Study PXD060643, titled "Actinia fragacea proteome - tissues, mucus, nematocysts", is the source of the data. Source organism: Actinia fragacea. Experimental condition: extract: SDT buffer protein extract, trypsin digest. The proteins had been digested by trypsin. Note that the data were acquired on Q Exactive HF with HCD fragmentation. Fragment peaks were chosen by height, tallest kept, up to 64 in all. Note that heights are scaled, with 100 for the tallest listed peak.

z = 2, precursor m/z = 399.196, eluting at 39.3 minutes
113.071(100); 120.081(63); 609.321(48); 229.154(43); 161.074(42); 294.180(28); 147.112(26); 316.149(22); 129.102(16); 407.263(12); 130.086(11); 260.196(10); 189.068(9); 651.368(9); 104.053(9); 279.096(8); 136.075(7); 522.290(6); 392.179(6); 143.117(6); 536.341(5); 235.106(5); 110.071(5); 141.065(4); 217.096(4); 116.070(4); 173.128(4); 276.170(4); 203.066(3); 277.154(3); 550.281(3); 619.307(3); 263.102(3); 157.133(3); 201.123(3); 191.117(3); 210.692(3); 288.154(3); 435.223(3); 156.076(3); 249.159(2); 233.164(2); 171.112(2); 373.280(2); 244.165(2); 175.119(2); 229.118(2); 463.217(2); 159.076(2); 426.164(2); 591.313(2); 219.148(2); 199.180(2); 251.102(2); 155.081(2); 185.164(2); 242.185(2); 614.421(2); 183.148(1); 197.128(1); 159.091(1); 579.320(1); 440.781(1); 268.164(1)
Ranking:
* GMSDLFK, probability 0.99
Monoisotopic mass: 796.3789 Da; Explained intensity: 52%; Bond coverage: 5 of 6; Protein: Guanylate cyclase (LOC116296150, A0A6P8HXB2); Residues: 167-173; Termini: one end was not made by the enzyme; Residues the ladder does not order: G1-M2
Ions assigned: {"104.053": "imm M", "120.081": "imm F", "129.102": "y1-H2O", "130.086": "y1-NH3", "147.112": "y1", "161.074": "a2", "189.068": "b2", "201.123": "int. DL-CO", "203.066": "int. SD", "229.118": "int. DL", "276.170": "y2-H2O", "277.154": "y2-NH3", "294.180": "y2", "316.149": "int. SDL", "407.263": "y3", "463.217": "int. SDLF", "522.290": "y4", "591.313": "y5-H2O", "609.321": "y5"}